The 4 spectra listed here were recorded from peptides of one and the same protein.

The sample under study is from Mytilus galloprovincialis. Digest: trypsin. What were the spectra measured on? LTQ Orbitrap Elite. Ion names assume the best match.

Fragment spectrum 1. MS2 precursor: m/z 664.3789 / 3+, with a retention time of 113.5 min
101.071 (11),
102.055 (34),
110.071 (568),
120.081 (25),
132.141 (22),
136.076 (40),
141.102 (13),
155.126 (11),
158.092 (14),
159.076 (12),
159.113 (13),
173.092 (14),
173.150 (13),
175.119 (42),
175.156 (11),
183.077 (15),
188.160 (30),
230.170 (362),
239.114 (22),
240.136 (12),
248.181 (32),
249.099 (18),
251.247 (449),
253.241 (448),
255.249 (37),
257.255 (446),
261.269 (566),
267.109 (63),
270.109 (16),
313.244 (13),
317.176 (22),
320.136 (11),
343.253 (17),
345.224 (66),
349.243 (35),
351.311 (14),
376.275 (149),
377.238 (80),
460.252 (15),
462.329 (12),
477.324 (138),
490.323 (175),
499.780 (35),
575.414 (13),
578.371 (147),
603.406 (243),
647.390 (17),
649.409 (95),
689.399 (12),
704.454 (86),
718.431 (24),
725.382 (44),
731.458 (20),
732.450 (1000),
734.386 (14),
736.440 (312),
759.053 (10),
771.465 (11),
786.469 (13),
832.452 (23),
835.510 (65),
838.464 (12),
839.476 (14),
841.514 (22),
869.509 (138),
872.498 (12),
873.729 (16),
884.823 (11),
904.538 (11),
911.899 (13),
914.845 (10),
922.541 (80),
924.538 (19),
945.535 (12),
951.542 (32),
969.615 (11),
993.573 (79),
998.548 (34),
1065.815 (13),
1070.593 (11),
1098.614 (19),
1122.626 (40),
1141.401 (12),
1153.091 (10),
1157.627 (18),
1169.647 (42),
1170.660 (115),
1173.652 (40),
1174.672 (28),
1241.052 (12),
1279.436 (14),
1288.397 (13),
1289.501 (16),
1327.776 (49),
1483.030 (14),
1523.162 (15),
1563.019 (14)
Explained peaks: 732.450 b4, 110.071 imm. H, 230.170 tag ion, 736.440 y5, 603.406 b3, 490.323 b2, 376.275 y1, 578.371 y3, 477.324 y2, 869.509 b5, 649.409 y4, 704.454 a4, 922.541 y7, 377.238 b1, 993.573 y8, 835.510 y6, 267.109 EH internal, 1122.626 y9, 499.780 b6++, 349.243 a1, 102.055 imm. E, 998.548 b6, 120.081 imm. F, 718.431 y5-H2O, 841.514 a5, 239.114 EH-CO internal, 249.099 EH-H2O internal, 173.092 AT internal, 575.414 a3, 462.329 a2, 159.076 AS internal, 904.538 y7-H2O
Candidate: [TMT6plex]-FLLEHEASVSATTK[TMT6plex] - 0.99

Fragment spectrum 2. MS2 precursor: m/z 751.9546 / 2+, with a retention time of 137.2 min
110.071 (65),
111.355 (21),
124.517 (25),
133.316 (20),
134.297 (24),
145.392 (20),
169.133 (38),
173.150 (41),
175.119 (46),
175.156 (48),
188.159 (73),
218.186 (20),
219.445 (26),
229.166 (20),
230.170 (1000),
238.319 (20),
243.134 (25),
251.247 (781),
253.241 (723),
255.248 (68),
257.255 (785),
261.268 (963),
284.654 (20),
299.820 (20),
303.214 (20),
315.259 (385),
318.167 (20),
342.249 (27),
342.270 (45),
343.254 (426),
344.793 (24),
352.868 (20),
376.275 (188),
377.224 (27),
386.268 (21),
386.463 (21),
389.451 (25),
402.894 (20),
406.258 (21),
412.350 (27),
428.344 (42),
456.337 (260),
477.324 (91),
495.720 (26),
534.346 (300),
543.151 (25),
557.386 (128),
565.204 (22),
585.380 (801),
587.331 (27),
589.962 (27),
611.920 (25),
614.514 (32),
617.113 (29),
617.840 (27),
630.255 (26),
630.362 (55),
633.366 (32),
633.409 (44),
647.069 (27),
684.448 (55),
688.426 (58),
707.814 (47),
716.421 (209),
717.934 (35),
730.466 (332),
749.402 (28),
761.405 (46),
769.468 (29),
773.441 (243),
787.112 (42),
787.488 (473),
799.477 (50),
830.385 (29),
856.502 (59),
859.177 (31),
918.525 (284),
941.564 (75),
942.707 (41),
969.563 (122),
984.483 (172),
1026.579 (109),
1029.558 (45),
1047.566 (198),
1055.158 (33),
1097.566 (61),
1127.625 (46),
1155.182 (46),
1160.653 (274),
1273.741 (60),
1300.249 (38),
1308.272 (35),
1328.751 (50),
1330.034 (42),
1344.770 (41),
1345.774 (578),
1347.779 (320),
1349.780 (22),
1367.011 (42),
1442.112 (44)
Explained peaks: 230.170 tag ion, 585.380 b3, 787.488 y6, 343.254 b1, 315.259 a1, 730.466 y5, 534.346 y3, 918.525 y7, 1160.653 y9, 456.337 b2, 773.441 b5, 716.421 b4, 1047.566 y8, 376.275 y1, 557.386 a3, 969.563 b7, 1026.579 b8, 477.324 y2, 941.564 a7, 688.426 a4, 1127.625 b9, 1029.558 y8-H2O, 633.409 y4, 428.344 a2, 769.468 y6-H2O
Candidate: [TMT6plex]-ILEMGPVGTK[TMT6plex] - 0.99

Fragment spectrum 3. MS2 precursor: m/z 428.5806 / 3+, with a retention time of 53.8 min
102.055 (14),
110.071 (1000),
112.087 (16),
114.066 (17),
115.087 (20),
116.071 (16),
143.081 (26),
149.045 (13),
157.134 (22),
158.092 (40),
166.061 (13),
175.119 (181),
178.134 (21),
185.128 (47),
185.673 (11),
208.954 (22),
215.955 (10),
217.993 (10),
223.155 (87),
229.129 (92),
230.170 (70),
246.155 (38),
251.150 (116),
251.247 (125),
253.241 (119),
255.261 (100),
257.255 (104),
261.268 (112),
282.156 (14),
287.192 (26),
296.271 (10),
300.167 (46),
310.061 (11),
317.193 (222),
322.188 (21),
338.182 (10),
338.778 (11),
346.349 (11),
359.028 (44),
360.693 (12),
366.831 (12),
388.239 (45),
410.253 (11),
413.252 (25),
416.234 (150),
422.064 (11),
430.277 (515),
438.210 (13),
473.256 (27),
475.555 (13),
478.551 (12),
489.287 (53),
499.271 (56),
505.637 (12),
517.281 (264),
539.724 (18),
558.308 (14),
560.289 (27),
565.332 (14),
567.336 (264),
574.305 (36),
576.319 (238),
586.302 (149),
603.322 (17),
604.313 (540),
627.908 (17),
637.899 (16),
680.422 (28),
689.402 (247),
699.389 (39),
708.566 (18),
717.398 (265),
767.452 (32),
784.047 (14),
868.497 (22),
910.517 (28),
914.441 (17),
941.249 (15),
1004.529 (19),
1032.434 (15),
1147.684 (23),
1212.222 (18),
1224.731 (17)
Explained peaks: 110.071 imm. H, 604.313 b4, 430.277 y4, 717.398 b5, 517.281 b3, 567.336 y5, 689.402 a5, 576.319 a4, 317.193 y3, 175.119 y1, 416.234 b2, 586.302 b4-H2O, 251.150 LH internal, 229.129 y2-NH3, 223.155 LH-CO internal, 230.170 tag ion, 499.271 y9++, 489.287 a3, 185.128 LA internal, 300.167 y3-NH3, 388.239 a2, 158.092 y1-NH3, 699.389 b5-H2O, 246.155 y2, 767.452 y7, 680.422 y6, 143.081 AA internal, 287.192 b1, 413.252 y4-NH3, 868.497 y8, 157.134 LA-CO internal, 322.188 HLA internal, 115.087 AA-CO internal, 112.087 imm. R-NH3, 102.055 imm. E, 338.182 SLH internal
Candidate: [TMT6plex]-GETSLHLAAR - 0.99

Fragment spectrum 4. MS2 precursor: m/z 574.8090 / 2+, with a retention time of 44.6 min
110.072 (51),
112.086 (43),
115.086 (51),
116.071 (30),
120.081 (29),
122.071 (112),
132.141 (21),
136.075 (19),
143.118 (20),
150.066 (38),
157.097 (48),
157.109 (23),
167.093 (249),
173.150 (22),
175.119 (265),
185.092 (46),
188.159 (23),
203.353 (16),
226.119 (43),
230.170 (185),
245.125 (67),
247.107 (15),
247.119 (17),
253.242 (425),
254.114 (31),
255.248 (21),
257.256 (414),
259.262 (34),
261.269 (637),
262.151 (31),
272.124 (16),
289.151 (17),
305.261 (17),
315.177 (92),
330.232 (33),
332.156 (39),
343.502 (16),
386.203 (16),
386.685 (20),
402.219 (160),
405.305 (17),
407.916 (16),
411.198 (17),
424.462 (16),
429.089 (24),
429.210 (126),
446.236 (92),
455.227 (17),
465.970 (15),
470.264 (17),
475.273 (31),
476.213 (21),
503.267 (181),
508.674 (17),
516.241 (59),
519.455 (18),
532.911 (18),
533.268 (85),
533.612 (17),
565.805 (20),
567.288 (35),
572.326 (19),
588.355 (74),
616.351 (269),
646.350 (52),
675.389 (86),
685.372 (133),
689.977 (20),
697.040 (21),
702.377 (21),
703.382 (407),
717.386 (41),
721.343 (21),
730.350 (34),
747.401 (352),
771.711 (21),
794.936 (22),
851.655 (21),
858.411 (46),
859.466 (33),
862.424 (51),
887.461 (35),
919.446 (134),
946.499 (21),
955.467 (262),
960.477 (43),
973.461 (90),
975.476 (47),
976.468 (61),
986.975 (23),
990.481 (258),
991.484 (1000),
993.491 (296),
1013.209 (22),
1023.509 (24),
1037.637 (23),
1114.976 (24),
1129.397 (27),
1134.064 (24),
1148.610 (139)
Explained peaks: 703.382 b5, 747.401 y7, 616.351 b4, 175.119 y1, 230.170 tag ion, 503.267 b3, 402.219 b2, 1148.610 precursor, 685.372 b5-H2O, 429.210 y4-NH3, 446.236 y4, 675.389 a5, 533.268 y5, 588.355 a4, 245.125 y2-NH3, 516.241 y5-NH3, 646.350 y6, 862.424 y8, 112.086 imm. R-NH3, 332.156 y3-NH3, 887.461 b7, 475.273 a3, 262.151 y2, 254.114 SPS-H2O internal, 157.109 y1-H2O, 565.805 precursor-H2O++, 272.124 SPS internal
Candidate: [TMT6plex]-GDTLSPSSR - 0.99

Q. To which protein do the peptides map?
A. Ankyrin (MGAL_10B052103, A0A8B6H9A3).

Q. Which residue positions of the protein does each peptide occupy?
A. GETSLHLAAR (422-431), FLLEHEASVSATTK (704-717), GDTLSPSSR (909-917), ILEMGPVGTK (1181-1190).

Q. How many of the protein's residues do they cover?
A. 4% of the sequence (43 out of 1193 residues).